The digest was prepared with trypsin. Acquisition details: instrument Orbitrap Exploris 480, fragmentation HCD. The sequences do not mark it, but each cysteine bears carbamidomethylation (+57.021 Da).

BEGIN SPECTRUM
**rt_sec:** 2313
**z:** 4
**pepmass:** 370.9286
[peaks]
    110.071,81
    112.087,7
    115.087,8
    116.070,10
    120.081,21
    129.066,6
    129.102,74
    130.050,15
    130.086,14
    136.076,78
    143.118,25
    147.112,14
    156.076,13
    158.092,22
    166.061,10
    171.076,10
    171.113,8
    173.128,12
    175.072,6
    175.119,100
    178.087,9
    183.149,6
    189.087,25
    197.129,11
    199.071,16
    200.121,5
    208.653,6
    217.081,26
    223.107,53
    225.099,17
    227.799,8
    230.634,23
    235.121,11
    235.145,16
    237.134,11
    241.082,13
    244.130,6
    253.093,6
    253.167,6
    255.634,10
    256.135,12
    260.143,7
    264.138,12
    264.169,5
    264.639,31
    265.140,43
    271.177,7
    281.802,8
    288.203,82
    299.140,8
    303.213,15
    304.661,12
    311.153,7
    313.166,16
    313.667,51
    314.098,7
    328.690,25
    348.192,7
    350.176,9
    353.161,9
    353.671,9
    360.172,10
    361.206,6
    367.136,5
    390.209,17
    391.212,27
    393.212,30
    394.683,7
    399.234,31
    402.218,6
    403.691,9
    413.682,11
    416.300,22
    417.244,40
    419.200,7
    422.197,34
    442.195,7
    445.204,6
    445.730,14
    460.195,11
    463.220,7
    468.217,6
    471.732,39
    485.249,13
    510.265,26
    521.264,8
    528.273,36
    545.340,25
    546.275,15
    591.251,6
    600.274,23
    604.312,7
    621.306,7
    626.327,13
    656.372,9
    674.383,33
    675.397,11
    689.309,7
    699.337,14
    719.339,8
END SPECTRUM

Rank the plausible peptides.
KMKDTDSEEEIR
Est. probability: 0.99
Close rivals: none

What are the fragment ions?
y1 175.119
y2 288.203
y3 417.244
b2 260.143
b3³⁺ 130.086
b5 604.312
b6 719.339
b6²⁺ 360.172
b7²⁺ 403.691
b8²⁺ 468.217
y1-NH3 158.092
y2-NH3 271.177
y3-H2O 399.234
y3-H2O²⁺ 200.121
y4-H2O 528.273
y4-H2O²⁺ 264.639
b4-H2O 485.249
b7-H2O²⁺ 394.683
immonium R-NH3 112.087

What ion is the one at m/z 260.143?
At m/z 260.143: b2, corresponding to the first 2 residues (KM), charge 1+.

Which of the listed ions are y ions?
y1, y2 and y3.

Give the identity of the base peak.
Identity of m/z 175.119: y1 - the last residue (R), charge 1+.